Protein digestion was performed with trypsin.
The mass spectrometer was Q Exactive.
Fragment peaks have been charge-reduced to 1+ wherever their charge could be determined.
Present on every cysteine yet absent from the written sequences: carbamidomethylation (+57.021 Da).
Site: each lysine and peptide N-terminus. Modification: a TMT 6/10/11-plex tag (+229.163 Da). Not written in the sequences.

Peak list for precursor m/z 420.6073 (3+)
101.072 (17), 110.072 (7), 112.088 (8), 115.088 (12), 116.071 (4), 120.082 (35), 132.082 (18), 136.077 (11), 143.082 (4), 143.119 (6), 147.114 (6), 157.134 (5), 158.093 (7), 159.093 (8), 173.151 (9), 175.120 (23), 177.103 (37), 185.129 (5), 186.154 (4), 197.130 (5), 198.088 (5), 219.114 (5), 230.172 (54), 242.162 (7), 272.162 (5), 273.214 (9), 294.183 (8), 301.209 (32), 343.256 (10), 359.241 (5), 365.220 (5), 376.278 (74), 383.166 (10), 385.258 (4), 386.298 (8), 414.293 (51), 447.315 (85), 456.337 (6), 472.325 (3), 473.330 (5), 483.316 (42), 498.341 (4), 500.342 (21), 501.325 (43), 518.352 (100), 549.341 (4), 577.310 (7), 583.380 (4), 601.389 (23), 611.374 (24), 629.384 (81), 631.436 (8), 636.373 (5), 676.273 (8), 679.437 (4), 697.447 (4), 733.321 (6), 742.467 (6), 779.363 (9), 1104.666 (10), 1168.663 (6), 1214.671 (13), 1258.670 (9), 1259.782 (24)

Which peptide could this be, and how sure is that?
  ALSQIAAK, probability 0.90
  ALSQLAAK, probability 0.10

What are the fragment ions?
101.072  imm(Q)
115.088  int(AA-CO)
143.082  int(AA)
157.134  int(IA-CO)
185.129  int(IA)
230.172  cleaved tag
273.214  a1+
301.209  b1+
376.278  y1+
386.298  a2+
414.293  b2+
447.315  y2+
473.330  a3+
483.316  b3-H2O+
500.342  y3-H2O+
501.325  b3+
518.352  y3+
601.389  a4+
611.374  b4-H2O+
629.384  b4+
631.436  y4+
742.467  b5+

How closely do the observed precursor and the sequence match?
theoretical_mz=420.6078; error=-1.1 ppm.

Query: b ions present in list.
b1, b2, b3, b4 and b5.

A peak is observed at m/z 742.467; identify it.
The ion b5+ accounts for m/z 742.467: the first 5 residues (ALSQI), charge 1+.